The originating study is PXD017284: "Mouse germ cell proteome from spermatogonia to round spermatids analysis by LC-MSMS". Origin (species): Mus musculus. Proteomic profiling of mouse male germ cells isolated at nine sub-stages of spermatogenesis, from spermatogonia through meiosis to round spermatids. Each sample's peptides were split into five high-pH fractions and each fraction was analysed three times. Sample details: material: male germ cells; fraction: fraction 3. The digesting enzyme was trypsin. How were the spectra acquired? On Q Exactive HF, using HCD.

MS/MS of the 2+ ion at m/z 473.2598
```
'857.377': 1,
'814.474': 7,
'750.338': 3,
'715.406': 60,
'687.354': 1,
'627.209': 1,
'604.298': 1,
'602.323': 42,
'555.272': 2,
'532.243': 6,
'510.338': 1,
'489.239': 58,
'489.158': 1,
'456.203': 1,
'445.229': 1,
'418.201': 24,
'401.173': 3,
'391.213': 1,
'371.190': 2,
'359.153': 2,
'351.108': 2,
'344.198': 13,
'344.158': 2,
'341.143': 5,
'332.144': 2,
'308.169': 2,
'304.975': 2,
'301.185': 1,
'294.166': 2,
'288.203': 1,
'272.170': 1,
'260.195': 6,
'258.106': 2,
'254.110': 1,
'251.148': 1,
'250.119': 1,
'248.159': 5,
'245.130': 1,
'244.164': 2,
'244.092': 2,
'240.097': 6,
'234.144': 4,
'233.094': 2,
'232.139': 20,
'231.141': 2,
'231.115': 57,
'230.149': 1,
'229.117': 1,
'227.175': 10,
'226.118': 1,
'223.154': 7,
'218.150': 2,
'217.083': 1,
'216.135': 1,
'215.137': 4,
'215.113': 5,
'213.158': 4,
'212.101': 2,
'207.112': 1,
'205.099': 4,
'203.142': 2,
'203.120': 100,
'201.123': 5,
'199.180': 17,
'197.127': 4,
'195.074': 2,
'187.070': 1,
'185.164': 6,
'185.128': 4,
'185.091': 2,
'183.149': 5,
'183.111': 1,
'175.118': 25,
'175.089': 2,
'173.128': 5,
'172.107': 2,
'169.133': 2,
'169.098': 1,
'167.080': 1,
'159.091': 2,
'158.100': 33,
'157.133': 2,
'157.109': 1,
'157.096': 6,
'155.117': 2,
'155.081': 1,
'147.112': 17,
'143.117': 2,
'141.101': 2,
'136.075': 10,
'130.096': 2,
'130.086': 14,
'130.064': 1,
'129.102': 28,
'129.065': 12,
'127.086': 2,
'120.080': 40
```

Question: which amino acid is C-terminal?
R, that is, arginine.

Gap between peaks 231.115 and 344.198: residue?
Spacing 113.083 -> leucine or isoleucine (L/I), residue mass 113.084.

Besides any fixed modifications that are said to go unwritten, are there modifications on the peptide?
No modification to report.

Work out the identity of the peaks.
175.118 (y1), 232.139 (y2), 418.201 (y4), 489.239 (y5), 602.323 (y6), 715.406 (y7), 814.474 (y8), 231.115 (b2), 344.198 (b3), 157.109 (y1-H2O), 215.113 (y2-NH3), 344.158 (y3-NH3), 401.173 (y4-NH3), 203.120 (a2), 129.065 (AG internal), 157.133 (LA-CO internal), 185.128 (LA internal), 185.164 (VL-CO internal), 187.070 (GE internal), 199.180 (LL-CO internal), 213.158 (VL internal), 227.175 (LL internal), 240.097 (AGE-H2O internal), 244.092 (GEG internal), 258.106 (AGE internal), 371.190 (LAGE internal)

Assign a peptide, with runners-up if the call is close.
MVLLAGEGR (0.99)

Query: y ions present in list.
y1, y2, y4, y5, y6, y7 and y8.

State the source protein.
Reproductive homeobox 2A (Rhox2a, Q9D4Y3), residues 28 to 36; number of other genes with the same peptide: 6.